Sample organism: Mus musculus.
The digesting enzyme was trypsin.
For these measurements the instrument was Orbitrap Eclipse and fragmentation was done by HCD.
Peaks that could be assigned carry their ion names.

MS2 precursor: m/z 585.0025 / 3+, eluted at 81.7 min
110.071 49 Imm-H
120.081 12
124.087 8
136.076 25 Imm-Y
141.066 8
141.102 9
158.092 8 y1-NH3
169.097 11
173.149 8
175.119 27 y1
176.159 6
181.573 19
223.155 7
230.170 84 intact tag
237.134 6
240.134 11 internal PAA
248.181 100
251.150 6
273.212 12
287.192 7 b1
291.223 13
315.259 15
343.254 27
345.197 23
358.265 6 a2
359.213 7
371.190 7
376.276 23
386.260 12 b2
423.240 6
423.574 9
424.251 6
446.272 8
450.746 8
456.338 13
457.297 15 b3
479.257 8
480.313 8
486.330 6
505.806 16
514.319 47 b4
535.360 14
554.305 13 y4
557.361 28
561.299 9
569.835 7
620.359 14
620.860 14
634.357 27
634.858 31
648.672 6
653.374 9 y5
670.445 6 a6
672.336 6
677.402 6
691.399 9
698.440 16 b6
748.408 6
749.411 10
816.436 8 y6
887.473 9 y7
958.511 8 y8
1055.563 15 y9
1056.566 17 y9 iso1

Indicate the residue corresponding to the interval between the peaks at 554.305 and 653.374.
Observed 99.069, residue mass 99.068, matched to valine (V).

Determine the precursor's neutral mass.
1751.986 Da, from (m/z − 1.00728) × 3.

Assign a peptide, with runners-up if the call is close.
[+229.1629]-GVAGAIPAAYVHIER, probability 0.99

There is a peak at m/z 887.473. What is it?
m/z 887.473: y7, the last 7 residues (AYVHIER), charge 1+.

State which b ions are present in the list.
b1, b2, b3, b4 and b6.

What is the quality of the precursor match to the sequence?
The calculated value is m/z 585.0035, and the resulting error is -1.6 ppm.

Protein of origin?
CDP-diacylglycerol--glycerol-3-phosphate 3-phosphatidyltransferase, mitochondrial (Pgs1, Q8BHF7), residues 420 to 434.